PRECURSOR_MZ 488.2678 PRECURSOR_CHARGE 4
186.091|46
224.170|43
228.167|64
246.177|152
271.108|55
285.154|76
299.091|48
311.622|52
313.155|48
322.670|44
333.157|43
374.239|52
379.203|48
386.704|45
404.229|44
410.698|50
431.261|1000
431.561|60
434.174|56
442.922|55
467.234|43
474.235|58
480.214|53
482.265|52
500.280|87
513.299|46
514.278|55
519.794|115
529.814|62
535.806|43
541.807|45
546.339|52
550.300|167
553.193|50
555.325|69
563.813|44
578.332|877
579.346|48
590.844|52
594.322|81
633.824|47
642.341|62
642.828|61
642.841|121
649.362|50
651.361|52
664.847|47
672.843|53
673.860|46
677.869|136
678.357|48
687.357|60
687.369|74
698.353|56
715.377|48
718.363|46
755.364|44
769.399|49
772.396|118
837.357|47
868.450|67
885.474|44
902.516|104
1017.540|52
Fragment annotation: 246.177 [y2 +VK] | 374.239 [y3 +Q] | 431.261 [y4 +G] | 578.332 [y5 +F] | 649.362 [y6 +A] | 769.399 [y16++] | 186.091 [b2 +GQ] | 285.154 [b3 +V] | 500.280 [b5 +KS] | 322.670 [b7++ +SG] | 772.396 [b8 +Q] | 386.704 [b8++] | 885.474 [b9 +L] | 673.860 [y14-NH3++] | 482.265 [b5-H2O] | 755.364 [b8-NH3] | 868.450 [b9-NH3] | 541.807 [b11-H2O++] | 642.341 [b14-H2O++] | 642.828 [b14-NH3++] | 678.357 [b15-NH3++] | 333.157 [internal FGQ]
Leading candidate: GQVKSSGQLKSGGSAFGQVK
How sure: very high
Formula: C83H140N26O28; Error: +4.6 ppm; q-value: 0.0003; Neutral mass: 1949.042 Da; Order not shown by the fragments: G1-Q2, S6-G7, K10-S14, V19-K20

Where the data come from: The specimen is from Mus musculus. Experimental condition: material: muscle; extract: endogenous peptide extract. These peptides were analyzed without prior protease digestion. Analysis was carried out on timsTOF HT.